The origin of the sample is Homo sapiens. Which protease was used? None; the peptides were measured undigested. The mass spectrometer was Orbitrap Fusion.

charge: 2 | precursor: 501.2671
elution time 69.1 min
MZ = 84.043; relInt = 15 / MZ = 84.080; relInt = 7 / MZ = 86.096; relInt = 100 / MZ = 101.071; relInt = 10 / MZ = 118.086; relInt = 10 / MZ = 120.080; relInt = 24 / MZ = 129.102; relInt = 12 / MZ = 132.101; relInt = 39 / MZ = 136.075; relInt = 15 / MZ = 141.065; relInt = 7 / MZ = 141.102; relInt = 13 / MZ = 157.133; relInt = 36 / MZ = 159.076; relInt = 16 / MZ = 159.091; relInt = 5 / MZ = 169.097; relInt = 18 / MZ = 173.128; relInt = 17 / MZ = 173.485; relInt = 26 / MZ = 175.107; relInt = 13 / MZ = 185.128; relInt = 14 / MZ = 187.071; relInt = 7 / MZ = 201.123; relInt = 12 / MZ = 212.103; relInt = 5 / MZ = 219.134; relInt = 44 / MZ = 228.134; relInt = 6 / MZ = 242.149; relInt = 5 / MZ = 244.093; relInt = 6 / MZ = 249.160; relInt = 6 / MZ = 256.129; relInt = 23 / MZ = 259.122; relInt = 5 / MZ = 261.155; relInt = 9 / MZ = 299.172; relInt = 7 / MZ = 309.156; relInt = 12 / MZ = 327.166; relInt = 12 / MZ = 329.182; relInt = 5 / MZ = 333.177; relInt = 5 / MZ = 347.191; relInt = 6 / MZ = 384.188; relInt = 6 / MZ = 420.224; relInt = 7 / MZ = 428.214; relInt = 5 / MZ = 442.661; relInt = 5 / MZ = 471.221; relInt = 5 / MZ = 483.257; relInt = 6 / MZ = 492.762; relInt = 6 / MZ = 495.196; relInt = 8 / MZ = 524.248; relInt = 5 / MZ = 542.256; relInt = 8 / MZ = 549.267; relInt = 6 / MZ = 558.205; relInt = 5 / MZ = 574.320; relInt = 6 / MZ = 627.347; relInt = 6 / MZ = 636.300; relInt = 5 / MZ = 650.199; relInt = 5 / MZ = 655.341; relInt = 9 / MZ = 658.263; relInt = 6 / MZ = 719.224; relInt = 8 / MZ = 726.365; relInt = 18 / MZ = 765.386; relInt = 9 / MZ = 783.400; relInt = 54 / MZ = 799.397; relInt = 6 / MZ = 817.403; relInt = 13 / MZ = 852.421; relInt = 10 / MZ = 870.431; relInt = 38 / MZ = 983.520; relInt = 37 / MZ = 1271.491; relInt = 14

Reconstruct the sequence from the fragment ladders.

The precursor's neutral mass is 1000.520 Da, given m/z 501.2671 and charge 2+.

In the y series, reading runs from the C-terminus and begins at water plus a proton (19.018):
y1 132.101: +113.083 = L/I
y2 219.134: +87.033 = S
y3 347.191: +128.057 = Q
y? 574.320: +227.129 = a gap that may be A + R, or L/I + N, or Q + V (this step gives no order)
y? 817.403: +243.083 = a gap that may be D + Q, or E + N, or G + W (this step gives no order)
Gap between the last y ion and the whole peptide (MH+): 184.12 = a gap that may be A + L/I (this step gives no order)

Reading the b ions from the N-terminus, with a proton (1.007) as the start:
b2 185.128: +184.121 = a gap that may be A + L/I (this step gives no order)
b3 242.149: +57.021 = G
b4 299.172: +57.023 = G
b5 428.214: +129.042 = E
b? 542.256: +114.042 = maybe N, or G + G
b? 655.341: +113.085 = L/I
b? 783.400: +128.059 = Q
b? 870.431: +87.031 = S
Gap from the last b ion to MH+ - H2O: 113.09 = L/I

From these steps alone: [gap 184.121]GGE[gap 114.042]LQSL. L stands for leucine or isoleucine, which have the same mass.

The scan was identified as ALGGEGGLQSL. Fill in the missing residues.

184.121 Da is AL, whose residues add up to 184.121.
114.042 Da is GG, whose residues add up to 114.043.
Its calculated mass is 1000.519 Da, and the precursor gives 1000.520.

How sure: 99%
Peaks accounted for:
mz,ion
132.101,y1
219.134,y2
347.191,y3
574.320,y6
817.403,y9
185.128,b2
242.149,b3
299.172,b4
428.214,b5
542.256,b7
655.341,b8
783.400,b9
870.431,b10
201.123,y2-H2O
329.182,y3-H2O
799.397,y9-H2O
524.248,b7-H2O
765.386,b9-H2O
852.421,b10-H2O
157.133,a2
627.347,a8
159.076,int(GE-CO)
187.071,int(GE)
228.134,int(LGG)
244.093,int(GGE)
84.043,imm E-H2O
86.096,imm L/I
101.071,imm Q